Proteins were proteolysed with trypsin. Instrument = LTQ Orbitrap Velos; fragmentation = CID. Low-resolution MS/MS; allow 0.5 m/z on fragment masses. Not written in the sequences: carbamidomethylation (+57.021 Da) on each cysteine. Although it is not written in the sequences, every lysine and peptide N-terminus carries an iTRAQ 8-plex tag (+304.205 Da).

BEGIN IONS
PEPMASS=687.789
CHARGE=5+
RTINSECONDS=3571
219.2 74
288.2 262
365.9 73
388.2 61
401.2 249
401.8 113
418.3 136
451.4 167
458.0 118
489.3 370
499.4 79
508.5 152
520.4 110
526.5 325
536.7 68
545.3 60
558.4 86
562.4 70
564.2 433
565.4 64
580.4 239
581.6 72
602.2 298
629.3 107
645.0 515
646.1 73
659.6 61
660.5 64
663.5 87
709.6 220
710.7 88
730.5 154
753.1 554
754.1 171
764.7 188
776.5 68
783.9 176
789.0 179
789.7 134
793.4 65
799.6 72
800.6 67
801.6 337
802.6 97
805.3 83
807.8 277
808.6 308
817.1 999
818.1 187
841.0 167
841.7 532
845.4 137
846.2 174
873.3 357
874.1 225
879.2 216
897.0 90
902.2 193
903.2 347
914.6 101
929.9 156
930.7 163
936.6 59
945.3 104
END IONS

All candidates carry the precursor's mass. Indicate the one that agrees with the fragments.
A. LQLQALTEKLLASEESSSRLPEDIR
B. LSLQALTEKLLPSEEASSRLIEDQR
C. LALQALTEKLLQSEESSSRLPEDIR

LALQALTEKLLQSEESSSRLPEDIR, choice C.

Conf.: 99%
Interpreted peaks:
288.2	y_2
418.3	b_1
489.3	b_2
536.7	y_9(2+)
580.4	y_10(2+)
629.3	y_5
645.0	y_11(2+)
709.6	y_12(2+)
730.5	b_4
753.1	y_13(2+)
764.7	y_17(3+)
789.0	b_9(2+)
801.6	b_5
802.6	b_5+i
807.8	y_18(3+) or y_14-H2O(2+)
817.1	y_14(2+)
873.3	y_15(2+)
902.2	b_11(2+)
914.6	b_6
929.9	y_16(2+)
945.3	y_22(3+)